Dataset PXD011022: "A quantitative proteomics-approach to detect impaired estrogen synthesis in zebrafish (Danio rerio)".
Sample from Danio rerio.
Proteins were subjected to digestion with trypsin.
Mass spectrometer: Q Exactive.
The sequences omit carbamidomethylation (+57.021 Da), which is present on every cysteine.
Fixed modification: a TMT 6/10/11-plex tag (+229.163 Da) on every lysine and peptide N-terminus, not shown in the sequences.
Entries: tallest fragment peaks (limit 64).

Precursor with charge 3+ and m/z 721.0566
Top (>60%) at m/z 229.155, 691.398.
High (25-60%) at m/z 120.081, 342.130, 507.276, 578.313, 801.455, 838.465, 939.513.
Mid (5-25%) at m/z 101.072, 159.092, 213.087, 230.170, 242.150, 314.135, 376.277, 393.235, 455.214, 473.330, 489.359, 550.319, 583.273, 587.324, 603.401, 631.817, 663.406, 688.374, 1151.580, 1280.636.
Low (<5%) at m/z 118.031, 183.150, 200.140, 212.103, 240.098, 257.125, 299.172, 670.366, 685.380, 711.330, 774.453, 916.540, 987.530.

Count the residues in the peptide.
Length: 17 residues.

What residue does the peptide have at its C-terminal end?
L/I, that is, leucine or isoleucine.

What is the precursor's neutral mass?
2160.148 Da = 3 × (m/z − 1.00728).

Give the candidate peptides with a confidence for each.
YNALFTPDELQQVALPL [99%]

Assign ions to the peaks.
101.07: immonium Q, 120.08: immonium F, 213.09: int. PD, 229.16: y2, 230.17: intact tag, 242.15: int. LQ, 257.13: int. QQ, 299.17: int. NAL, 314.14: int. TPD, 342.13: int. PDE, 393.24: b1, 455.21: int. PDEL, 507.28: b2, 550.32: a3, 578.31: b3, 583.27: int. PDELQ, 663.41: a4, 691.40: b4, 711.33: int. PDELQQ, 838.47: b5, 939.51: b6, 1280.64: b9

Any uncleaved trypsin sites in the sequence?
No missed cleavages.

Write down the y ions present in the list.
y2.

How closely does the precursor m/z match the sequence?
Theoretical m/z 721.0629; mass error -8.8 ppm.

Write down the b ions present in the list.
b1, b2, b3, b4, b5, b6 and b9.